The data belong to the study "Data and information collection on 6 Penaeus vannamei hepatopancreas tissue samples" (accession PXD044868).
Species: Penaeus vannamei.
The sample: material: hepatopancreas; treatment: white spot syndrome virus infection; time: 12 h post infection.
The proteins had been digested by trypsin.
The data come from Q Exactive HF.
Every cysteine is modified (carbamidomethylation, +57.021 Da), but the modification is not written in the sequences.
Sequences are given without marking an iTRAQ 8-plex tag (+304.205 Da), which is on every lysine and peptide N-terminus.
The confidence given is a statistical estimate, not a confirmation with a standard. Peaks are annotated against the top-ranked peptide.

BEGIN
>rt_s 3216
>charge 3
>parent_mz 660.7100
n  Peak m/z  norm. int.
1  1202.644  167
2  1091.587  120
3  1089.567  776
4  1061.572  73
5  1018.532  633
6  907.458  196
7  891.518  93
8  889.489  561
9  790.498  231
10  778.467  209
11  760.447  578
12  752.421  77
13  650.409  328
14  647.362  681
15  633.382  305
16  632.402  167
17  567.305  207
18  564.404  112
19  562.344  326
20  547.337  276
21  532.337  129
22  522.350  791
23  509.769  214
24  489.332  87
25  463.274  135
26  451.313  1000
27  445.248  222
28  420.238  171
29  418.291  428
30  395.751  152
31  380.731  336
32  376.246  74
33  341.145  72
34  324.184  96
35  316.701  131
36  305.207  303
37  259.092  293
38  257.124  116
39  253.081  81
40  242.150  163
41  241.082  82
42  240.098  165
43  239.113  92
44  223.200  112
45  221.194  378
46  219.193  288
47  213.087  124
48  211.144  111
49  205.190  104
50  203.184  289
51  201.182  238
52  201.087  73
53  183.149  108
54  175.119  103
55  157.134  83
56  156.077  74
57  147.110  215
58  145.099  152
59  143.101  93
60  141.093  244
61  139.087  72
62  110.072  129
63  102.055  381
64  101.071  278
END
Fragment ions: immonium Q 101.07; immonium E 102.06; int. EA 201.09; int. EE-H2O 241.08; int. LQ 242.15; int. QQ 257.12; int. EE 259.09; b1 418.29; y1 451.31; y2 522.35; b2 532.34; y3-H2O 632.40; y3-NH3 633.38; b3 647.36; y3 650.41; b4 760.45; y4 778.47; b5 889.49; b6 1018.53; a7 1061.57; b7 1089.57; b8 1202.64
Top hit: LNDLEEALQQAK
How sure: 0.99
Could also be: -
Precursor mass error: -3.4 ppm
Bonds covered: 11 of 11
Organism: Homo sapiens
Stretches of unproven order: none